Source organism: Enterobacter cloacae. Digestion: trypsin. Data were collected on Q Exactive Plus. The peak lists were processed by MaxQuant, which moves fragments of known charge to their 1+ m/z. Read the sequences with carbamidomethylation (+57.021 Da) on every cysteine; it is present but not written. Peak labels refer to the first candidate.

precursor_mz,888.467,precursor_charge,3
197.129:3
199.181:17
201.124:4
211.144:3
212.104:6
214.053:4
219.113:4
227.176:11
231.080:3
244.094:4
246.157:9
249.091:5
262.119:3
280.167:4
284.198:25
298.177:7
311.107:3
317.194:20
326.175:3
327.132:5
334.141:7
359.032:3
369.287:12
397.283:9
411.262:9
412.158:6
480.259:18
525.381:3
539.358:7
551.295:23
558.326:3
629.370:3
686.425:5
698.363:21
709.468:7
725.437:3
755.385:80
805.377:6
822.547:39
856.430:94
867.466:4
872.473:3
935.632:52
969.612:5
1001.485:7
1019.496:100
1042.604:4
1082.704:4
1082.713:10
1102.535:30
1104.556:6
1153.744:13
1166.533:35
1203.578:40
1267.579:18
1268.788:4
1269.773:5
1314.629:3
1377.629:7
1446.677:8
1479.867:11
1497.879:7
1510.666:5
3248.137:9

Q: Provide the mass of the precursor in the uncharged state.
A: Mass (neutral) 2662.379 Da, computed as (m/z − 1.00728) × 3.

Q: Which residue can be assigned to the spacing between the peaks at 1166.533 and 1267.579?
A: The step is 101.046; threonine (T) has residue mass 101.048 and matches it.

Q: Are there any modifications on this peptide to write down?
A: Yes, the peptide has oxidation on M15.

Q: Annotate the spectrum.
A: 246.16: y2, 317.19: y3, 480.26: y4, 551.30: y5, 698.36: y6, 755.39: y7, 856.43: y8, 1019.50: y9, 1166.53: y10, 1267.58: y11, 1510.67: y13, 227.18: b2, 284.20: b3, 397.28: b4, 525.38: b5, 822.55: b8, 935.63: b9, 1082.70: b10, 1153.74: b11, 1497.88: b14, 1001.49: y9-H2O, 1102.54: y10-CH4SO, 1203.58: y11-CH4SO, 1377.63: y12-H2O, 1446.68: y13-CH4SO, 1479.87: b14-H2O, 199.18: a2, 369.29: a4, 201.12: int. TV, 219.11: int. FA, 231.08: int. TM[+15.9949]-H2O, 244.09: int. DQ, 249.09: int. TM[+15.9949], 280.17: int. PTV-H2O, 298.18: int. PTV, 311.11: int. M[+15.9949]Y, 334.14: int. FAD, 411.26: int. PTVI, 558.33: int. PTVIF, 629.37: int. PTVIFA

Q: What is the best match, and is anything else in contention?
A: ILGLKPTVIFADQTM[+15.9949]YTGFAYAAR
Posterior probability: 99%

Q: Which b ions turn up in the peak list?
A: b2, b3, b4, b5, b8, b9, b10, b11 and b14.